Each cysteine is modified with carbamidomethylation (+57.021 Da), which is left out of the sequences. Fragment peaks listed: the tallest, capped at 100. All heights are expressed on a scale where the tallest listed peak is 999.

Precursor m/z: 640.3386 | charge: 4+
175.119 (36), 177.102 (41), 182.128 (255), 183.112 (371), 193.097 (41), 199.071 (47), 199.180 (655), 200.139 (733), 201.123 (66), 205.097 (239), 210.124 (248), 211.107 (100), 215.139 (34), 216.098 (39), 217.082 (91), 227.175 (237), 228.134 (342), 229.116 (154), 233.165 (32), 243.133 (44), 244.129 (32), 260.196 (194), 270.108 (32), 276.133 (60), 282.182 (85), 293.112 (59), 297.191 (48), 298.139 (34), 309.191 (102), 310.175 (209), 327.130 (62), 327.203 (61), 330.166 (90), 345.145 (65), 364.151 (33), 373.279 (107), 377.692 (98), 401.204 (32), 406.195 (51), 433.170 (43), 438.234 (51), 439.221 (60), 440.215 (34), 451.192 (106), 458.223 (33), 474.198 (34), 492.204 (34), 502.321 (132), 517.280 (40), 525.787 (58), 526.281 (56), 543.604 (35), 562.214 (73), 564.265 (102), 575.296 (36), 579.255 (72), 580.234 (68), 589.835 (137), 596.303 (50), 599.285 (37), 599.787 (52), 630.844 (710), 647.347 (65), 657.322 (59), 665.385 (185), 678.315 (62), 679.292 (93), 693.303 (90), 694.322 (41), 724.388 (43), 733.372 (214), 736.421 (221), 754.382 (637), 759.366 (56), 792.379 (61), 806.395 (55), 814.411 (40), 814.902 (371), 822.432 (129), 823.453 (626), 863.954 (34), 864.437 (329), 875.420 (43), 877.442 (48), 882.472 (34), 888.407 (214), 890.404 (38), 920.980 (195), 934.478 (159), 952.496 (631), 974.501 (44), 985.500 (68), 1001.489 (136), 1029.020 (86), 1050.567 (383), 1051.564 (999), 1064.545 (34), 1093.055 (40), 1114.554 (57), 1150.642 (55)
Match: LIFGASEIVYGN[Deamidated]DKPAKPPQQER [0.95]
PTMs: deamidation on N12 | Formula: C115H180N30O36 | Calculated monoisotopic mass: 2557.3177 Da | Share of listed intensity explained: 29% | Bonds covered: 15 of 22 | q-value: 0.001 | From protein: Acrosin (ACR, M3XRX2) | Observed mass: 2557.325 Da | Order not shown by the fragments: G11-N12, P15-A16, P18-E22
Marked peaks:
175.119 → y1
754.382 → y6
377.692 → y6^2
882.472 → y7
1050.567 → y9
525.787 → y9^2
589.835 → y10^2
647.347 → y11^2
733.372 → y13^2
814.902 → y14^2
543.604 → y14^3
864.437 → y15^2
920.980 → y16^2
985.500 → y17^2
1029.020 → y18^2
1064.545 → y19^2
1093.055 → y20^2
227.175 → b2
806.395 → y14-NH3^2
199.180 → a2
216.098 → internal GAS
276.133 → internal FGA
297.191 → internal KPA
330.166 → internal SEI
401.204 → internal ASEI

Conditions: Organism of origin: Mustela nigripes. Semen from wild and captive black-footed ferrets kept on different diets (wild prairie dog diet, control horsemeat diet, vitamin E supplemented diet, carcass diet) was profiled by proteomics and transcriptomics to explore links between diet, captivity and fertility. For proteomics, semen from animals of the same diet group was pooled because protein amounts were small. Conditions of this sample: material: semen (pooled by diet group); method: C18 nanoLC 60 min, Orbitrap Exploris 480, data-dependent acquisition. Proteolysis was carried out with trypsin.